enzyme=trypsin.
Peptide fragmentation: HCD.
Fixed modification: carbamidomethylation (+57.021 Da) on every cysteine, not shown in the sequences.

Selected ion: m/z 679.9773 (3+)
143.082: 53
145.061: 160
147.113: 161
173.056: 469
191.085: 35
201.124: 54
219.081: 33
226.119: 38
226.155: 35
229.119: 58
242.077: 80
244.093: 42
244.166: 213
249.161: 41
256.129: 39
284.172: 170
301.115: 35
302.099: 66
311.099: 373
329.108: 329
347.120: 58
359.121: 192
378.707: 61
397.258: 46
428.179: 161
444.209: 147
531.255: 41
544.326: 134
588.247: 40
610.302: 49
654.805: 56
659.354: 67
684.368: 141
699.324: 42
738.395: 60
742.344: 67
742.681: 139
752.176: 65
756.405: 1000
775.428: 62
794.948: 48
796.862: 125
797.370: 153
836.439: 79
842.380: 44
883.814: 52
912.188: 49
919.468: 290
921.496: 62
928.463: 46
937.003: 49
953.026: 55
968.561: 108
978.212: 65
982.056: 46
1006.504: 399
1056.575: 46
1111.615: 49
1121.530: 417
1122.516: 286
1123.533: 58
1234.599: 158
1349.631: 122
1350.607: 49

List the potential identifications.
* [Carbamyl]-ESSVGGEDLDSYPDFLHK, probability 0.99

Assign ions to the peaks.
145.06 a1; 147.11 y1; 173.06 b1; 201.12 int(DL-CO); 229.12 int(DL); 242.08 b2-H2O; 244.09 int(GGE); 284.17 y2; 302.10 int(GED); 329.11 b3-H2O; 347.12 b3; 359.12 int(GGED); 378.71 y6²⁺; 397.26 y3; 428.18 b4-H2O; 544.33 y4; 610.30 int(PDFLH); 659.35 y5; 738.40 y6-H2O; 756.41 y6; 796.86 y14²⁺; 797.37 y14²⁺ 13C; 919.47 y7; 1006.50 y8; 1121.53 y9; 1234.60 y10; 1349.63 y11

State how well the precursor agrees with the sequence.
Against the calculated m/z of 679.9727, the error is +6.7 ppm.

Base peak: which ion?
Peak m/z 756.405 -> y6: the last 6 residues (PDFLHK), charge 1+.

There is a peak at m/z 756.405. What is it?
mz=756.405; ion=y6; description=the last 6 residues (PDFLHK), charge 1+

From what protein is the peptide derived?
Zinc finger protein 644 (ZNF644, Q9H582), residues 818 to 835.